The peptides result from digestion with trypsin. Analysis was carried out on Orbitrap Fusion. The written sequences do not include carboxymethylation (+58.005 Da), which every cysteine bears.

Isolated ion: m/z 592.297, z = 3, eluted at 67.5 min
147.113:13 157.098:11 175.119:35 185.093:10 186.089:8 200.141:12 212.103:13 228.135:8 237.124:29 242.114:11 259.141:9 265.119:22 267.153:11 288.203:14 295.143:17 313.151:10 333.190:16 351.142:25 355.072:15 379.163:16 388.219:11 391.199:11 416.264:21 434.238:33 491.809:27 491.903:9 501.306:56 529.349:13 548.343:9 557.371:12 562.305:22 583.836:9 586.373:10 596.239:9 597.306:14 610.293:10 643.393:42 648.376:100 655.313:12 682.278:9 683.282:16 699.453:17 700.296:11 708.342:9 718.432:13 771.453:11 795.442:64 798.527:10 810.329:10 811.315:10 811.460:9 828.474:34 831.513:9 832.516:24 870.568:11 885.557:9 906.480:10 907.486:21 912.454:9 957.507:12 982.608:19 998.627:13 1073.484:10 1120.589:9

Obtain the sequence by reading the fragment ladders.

The 3+ precursor ion, m/z 592.297, has neutral mass 1773.869 Da.

Series: y; read from: C-terminus; start: water plus a proton (19.018):
y1 175.119: +156.101 = R
y2 288.203: +113.084 = L/I
y3 416.264: +128.061 = Q
y4 529.349: +113.085 = L/I
y5 643.393: +114.044 = N
y6 771.453: +128.060 = Q
y7 828.474: +57.021 = G
y8 957.507: +129.033 = E
y9 1120.589: +163.082 = Y
MH+ exceeds the last y ion by 654.29, corresponding to a gap, left open

In the b series, reading runs from the N-terminus and begins at a proton (1.007):
b2 265.119: +264.112 = a gap that may be T + Y (this step gives no order)
b3 379.163: +114.044 = N
b5 655.313: +276.150 = a gap that may be L/I + Y (this step gives no order)

Sequence with mass gaps: (264.112 Da)N(276.150 Da)YEGQNLQLR. Mass does not tell L from I, so L stands for either.

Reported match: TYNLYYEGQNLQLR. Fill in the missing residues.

TY accounts for the 264.112 gap (calc. 264.111).
LY accounts for the 276.150 gap (calc. 276.147).
The whole peptide comes to 1773.869 Da, against 1773.869 measured.

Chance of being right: 99%
Fragment matches:
175.119,y1
237.124,a2
265.119,b2
288.203,y2
379.163,b3
391.199,YNL internal
416.264,y3
529.349,y4
643.393,y5
655.313,b5
771.453,y6
828.474,y7
957.507,y8
1120.589,y9